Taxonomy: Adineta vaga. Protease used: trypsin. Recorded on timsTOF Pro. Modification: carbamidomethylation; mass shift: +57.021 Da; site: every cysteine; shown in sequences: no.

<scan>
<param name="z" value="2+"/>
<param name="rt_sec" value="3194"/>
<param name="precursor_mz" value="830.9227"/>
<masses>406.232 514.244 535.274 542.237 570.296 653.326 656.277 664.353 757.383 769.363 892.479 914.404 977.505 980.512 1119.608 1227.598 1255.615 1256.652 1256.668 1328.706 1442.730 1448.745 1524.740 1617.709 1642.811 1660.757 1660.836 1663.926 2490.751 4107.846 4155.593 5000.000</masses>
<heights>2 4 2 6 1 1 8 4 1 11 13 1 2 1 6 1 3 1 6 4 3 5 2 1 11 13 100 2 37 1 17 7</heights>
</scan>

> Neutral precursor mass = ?
1659.831 Da. Working: subtract the proton mass 1.00728 from the m/z, then multiply by 2.

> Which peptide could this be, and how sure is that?
FADAHNIPLFETSAK
Probability correct: 99%

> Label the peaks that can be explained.
| m/z | ion |
|---|---|
| 1660.836 | precursor |
| 892.479 | y8 |
| 769.363 | b7 |
| 656.277 | b6 |
| 1256.668 | y11 |
| 542.237 | b5 |
| 1119.608 | y10 |
| 514.244 | a5 |
| 664.353 | y12²⁺ |
| 1255.615 | b11 |
| 1442.730 | y13 |
| 406.232 | y4 |
| 535.274 | y5 |
| 757.383 | y14²⁺ |

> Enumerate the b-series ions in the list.
b5, b6, b7 and b11.